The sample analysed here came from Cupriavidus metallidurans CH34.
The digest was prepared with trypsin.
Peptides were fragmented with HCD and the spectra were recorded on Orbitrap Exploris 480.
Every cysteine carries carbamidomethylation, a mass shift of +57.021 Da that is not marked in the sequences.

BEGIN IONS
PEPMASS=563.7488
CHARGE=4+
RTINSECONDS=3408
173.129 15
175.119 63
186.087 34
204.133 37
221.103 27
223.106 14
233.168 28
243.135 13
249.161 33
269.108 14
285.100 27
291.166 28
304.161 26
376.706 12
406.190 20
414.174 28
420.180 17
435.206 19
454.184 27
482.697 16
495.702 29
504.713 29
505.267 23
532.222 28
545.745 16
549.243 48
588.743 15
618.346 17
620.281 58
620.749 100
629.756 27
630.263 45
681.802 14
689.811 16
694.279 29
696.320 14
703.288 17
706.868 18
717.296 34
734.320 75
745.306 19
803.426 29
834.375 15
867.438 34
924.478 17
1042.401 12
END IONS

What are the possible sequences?
HM(+15.99)HGFGSHTYSFINANMER (high, 99%)

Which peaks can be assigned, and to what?
  175.119 y(1)
  304.161 y(2)
  435.206 y(3)
  549.243 y(4)
  620.281 y(5)
  734.320 y(6)
  285.100 b(2)
  454.184 b(8)^2+
  504.713 b(9)^2+
  629.756 b(11)^2+
  703.288 b(12)^2+
  532.222 y(4)-NH3
  717.296 y(6)-NH3
  221.103 b(2)-CH4SO
  495.702 b(9)-H2O^2+
  620.749 b(11)-H2O^2+
  694.279 b(12)-H2O^2+
  186.087 internal NA

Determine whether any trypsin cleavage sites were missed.
No, none.

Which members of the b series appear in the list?
b2, b8, b9, b11 and b12.

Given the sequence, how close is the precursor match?
The error is -1.2 ppm, given a calculated m/z of 563.7495.

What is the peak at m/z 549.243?
The m/z 549.243 peak is y(4), meaning the last 4 residues (NMER), charge 1+.